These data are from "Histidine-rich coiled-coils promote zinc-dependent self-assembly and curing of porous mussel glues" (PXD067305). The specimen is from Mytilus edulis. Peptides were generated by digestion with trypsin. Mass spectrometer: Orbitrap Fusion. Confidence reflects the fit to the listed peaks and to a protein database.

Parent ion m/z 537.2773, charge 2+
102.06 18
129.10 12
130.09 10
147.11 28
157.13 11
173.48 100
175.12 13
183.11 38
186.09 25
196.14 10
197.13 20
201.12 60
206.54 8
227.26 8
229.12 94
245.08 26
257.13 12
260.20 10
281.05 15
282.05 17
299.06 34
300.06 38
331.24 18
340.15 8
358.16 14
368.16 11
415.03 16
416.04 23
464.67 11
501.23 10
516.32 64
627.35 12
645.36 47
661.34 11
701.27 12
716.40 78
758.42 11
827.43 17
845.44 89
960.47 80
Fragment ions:
| m/z | ion |
|---|---|
| 102.06 | immonium E |
| 129.10 | y1-H2O |
| 130.09 | y1-NH3 |
| 147.11 | y1 |
| 186.09 | int. GQ |
| 201.12 | a2 |
| 229.12 | b2 |
| 245.08 | int. DE |
| 257.13 | int. GQA |
| 260.20 | y2 |
| 331.24 | y3 |
| 340.15 | b3-H2O |
| 358.16 | b3 |
| 516.32 | y5 |
| 627.35 | y6-H2O |
| 645.36 | y6 |
| 716.40 | y7 |
| 827.43 | y8-H2O |
| 845.44 | y8 |
| 960.47 | y9 |
Candidate sequences:
1. LDEAEGQALK, probability 0.99
Mods: none
Elemental formula: C45H76N12O18
Monoisotopic mass: 1072.5401 Da
Error: -0.0 ppm
Share of listed intensity explained: 63%
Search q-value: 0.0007
Protein match: MYH6_7 (MEDL_36671, A0A8S3SYT5)
Protein positions: 1774-1783
Precursor neutral mass: 1072.540 Da
Residues the ladder does not order: G6-Q7